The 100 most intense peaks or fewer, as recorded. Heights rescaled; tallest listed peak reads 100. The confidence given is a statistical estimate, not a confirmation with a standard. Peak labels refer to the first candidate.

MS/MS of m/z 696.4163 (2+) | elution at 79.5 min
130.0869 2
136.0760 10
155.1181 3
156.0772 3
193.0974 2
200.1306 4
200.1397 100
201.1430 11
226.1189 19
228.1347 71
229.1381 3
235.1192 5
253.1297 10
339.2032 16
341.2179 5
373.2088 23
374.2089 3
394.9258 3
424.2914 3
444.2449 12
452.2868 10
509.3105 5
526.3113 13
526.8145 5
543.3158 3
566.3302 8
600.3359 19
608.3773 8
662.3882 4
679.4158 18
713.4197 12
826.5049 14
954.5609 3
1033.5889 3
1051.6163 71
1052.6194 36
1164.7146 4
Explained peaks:
ion	m/z
y1-NH3	130.0869
a2	200.1397
a2 M+1	201.1430
internal PQ	226.1189
b2	228.1347
b2 M+1	229.1381
internal IPQ	339.2032
b3	341.2179
y3	373.2088
y3 M+1	374.2089
y4	444.2449
internal LIPQ	452.2868
internal PQLIG	509.3105
y10^2+	526.3113
y10^2+ M+1	526.8145
y5	543.3158
b5	566.3302
y6	600.3359
internal PQLIGV	608.3773
b6-NH3	662.3882
b6	679.4158
y7	713.4197
y8	826.5049
y9	954.5609
y10	1051.6163
y10 M+1	1052.6194
Call: (cam)-GLIPQLIGVAPEK
Conf.: more likely than not, 70%
Precursor neutral mass: 1390.818 Da

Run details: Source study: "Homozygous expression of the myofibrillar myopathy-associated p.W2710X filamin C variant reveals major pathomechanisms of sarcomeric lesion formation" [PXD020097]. The sample material stems from Mus musculus. Recorded for this sample: material: soleus muscle fiber sarcoplasm, laser-microdissected; extract: tryptic digest. Proteolysis was carried out with trypsin. Mass spectrometer used: Q Exactive.